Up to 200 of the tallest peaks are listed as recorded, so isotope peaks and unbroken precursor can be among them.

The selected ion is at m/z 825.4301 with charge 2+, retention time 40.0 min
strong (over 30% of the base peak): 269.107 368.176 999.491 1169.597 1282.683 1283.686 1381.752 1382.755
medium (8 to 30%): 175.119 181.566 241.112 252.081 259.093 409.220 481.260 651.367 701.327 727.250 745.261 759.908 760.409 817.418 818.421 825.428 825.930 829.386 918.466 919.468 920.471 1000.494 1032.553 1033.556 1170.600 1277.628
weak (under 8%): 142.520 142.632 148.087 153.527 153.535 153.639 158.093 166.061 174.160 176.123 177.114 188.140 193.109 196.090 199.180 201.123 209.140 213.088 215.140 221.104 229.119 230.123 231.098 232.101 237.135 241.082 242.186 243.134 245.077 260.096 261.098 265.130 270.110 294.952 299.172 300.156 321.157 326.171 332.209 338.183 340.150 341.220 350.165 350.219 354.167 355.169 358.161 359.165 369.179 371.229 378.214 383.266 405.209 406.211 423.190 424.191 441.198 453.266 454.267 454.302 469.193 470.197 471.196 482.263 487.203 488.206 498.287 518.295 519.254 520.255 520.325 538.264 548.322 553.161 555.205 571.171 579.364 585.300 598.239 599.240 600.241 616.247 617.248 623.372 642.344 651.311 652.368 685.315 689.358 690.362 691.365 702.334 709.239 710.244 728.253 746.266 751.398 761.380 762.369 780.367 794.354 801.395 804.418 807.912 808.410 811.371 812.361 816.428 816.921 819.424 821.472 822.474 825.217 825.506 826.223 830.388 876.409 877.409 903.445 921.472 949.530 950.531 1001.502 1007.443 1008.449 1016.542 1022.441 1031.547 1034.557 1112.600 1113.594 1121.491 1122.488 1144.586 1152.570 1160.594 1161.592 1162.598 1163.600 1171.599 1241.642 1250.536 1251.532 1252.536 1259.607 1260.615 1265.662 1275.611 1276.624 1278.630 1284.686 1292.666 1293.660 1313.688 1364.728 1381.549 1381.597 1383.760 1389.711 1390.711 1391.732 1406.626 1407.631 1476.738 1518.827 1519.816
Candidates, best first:
1) MHVLK(ac)K(ac)QYEAYR (0.90)
PTMs: acetylation on K5 and acetylation on K6 | Molecular formula: C75H116N20O20S | Theoretical neutral mass: 1648.8395 Da | Neutral mass: 1648.846 Da | Stretches of unproven order: none
Peak identities: b2 (269.107), y9 (1282.683), y10 (1381.752), b3 (368.176), y9+i (1283.686), y8 (1169.597), y10+i (1382.755), y7 (999.491), prec²⁺ (825.428), prec²⁺+i (825.930), y8+i (1170.600), y6 (829.386), y11²⁺ (759.908), y7+i (1000.494), y11²⁺+i (760.409), y5 (701.327), a2 (241.112), y1 (175.119), b5 (651.367), y3 (409.220), b4 (481.260), b3+i (369.179), b6 (821.472), HV internal (237.135), b2+i (270.110), y4 (538.264), y6+i (830.388), HV-CO internal (209.140), y2 (338.183), y4-H2O (520.255), b7 (949.530), prec-NH3²⁺ (816.921), b6+i (822.474), b9 (1241.642), y5+i (702.334), a4 (453.266), HVL internal (350.219), VLK(ac) internal (383.266), y6-NH3 (812.361), b5+i (652.368), y9+2i (1284.686), b3-H2O (350.165), y9-NH3 (1265.662), y10+2i (1383.760), K(ac)Q internal (299.172), b7+i (950.531), y6-H2O (811.371), b4+i (482.263), HVLK(ac) internal (520.325), b8+i (1113.594), y2-NH3 (321.157), y10-NH3 (1364.728), y8-NH3 (1152.570), y1+i (176.123), y8²⁺ (585.300), a5 (623.372), y7+2i (1001.502), prec-H2O²⁺ (816.428), b8 (1112.600), K(ac)K(ac) internal (341.220), y8+2i (1171.599), y1-NH3 (158.093), y11-NH3²⁺ (751.398), LK(ac)K(ac) internal (454.302), a4+i (454.267)

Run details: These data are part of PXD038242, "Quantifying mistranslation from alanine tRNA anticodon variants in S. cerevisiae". Sampled organism(s): Saccharomyces cerevisiae. Sample details: material: cells; medium: medium lacking leucine and uracil. Digested with trypsin. Run on Orbitrap Eclipse, fragmented with HCD.